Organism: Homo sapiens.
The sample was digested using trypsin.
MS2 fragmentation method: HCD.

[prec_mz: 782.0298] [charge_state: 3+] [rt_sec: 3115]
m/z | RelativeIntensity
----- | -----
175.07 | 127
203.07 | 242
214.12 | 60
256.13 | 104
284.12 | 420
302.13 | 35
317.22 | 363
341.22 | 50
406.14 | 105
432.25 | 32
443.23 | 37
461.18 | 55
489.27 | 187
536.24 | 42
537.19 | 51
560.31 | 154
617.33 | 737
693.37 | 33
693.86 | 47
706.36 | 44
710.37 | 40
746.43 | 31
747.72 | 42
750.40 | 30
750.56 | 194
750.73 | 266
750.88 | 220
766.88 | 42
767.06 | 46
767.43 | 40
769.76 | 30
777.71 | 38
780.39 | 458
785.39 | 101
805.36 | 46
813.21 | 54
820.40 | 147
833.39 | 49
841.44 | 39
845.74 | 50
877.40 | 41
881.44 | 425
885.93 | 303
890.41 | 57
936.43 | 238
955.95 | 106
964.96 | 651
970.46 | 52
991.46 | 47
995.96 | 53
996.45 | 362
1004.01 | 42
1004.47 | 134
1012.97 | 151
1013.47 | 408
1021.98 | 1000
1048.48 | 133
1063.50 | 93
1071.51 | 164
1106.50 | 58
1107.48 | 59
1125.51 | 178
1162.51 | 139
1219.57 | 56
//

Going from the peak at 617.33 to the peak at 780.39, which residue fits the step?
Peak-to-peak difference 163.06; matches tyrosine (Y), residue mass 163.06.

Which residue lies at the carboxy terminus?
Lysine, written K.

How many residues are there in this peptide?
23 residues.

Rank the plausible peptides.
DSVNGTMARSSLEDTYGAGDGLK
ID confidence: near certain

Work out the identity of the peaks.
a2: 175.07
b2: 203.07
internal VN: 214.12
b3-H2O: 284.12
b3: 302.13
y3: 317.22
y4: 432.25
y5: 489.27
y6: 560.31
y7: 617.33
y8: 780.39
y16^2: 820.40
y17-NH3^2: 877.40
y9: 881.44
y17^2: 885.93
y19-H2O^2: 955.95
y19^2: 964.96
y10: 996.45
y20-H2O^2: 1012.97
y20-NH3^2: 1013.47
y20^2: 1021.98
y21^2: 1071.51
b11: 1106.50
y11: 1125.51
b12: 1219.57

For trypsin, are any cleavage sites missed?
1 (after R9).